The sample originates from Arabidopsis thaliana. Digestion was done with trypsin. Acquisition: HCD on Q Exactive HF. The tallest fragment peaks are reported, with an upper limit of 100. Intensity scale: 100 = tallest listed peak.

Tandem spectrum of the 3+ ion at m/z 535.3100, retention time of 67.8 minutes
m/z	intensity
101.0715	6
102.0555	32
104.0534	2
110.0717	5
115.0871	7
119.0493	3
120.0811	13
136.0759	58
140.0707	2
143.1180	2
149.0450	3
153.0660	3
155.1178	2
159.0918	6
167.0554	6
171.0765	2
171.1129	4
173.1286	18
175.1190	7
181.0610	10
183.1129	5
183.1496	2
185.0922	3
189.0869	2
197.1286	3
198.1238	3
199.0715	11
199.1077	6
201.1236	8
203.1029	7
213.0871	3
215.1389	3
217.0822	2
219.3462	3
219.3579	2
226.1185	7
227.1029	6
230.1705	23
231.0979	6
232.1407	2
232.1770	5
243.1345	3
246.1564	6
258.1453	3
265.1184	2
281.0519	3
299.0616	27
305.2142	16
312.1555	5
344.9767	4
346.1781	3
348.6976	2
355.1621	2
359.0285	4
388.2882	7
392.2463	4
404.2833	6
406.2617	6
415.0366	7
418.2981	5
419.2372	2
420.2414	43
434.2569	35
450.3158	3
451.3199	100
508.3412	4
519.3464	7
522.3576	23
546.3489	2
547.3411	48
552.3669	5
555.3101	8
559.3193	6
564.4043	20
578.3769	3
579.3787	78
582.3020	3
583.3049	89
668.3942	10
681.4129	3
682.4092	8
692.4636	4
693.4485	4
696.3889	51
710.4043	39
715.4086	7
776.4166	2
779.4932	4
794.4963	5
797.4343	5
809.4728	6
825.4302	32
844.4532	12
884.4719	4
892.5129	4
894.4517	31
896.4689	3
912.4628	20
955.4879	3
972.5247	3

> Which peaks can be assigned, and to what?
[(451.3199, "y1"), (522.3576, "y2"), (579.3787, "y3"), (692.4636, "y4"), (779.4932, "y5"), (420.2414, "b1"), (583.3049, "b2"), (696.3889, "b3"), (825.4302, "b4"), (912.4628, "b5"), (894.4517, "b5-18"), (392.2463, "a1"), (555.3101, "a2"), (668.3942, "a3"), (797.4343, "a4"), (884.4719, "a5"), (143.1180, "LG-28 internal"), (171.1129, "LG internal"), (173.1286, "SL-28 internal"), (183.1129, "SL-18 internal"), (189.0869, "ES-28 internal"), (199.0715, "ES-18 internal"), (201.1236, "SL internal"), (215.1389, "LE-28 internal"), (217.0822, "ES internal"), (243.1345, "LE internal"), (258.1453, "SLG internal"), (102.0555, "E immonium"), (136.0759, "Y immonium"), (305.2142, "cleaved tag")]

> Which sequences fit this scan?
[TMTpro]-DYLESLGAK[TMTpro] [99%]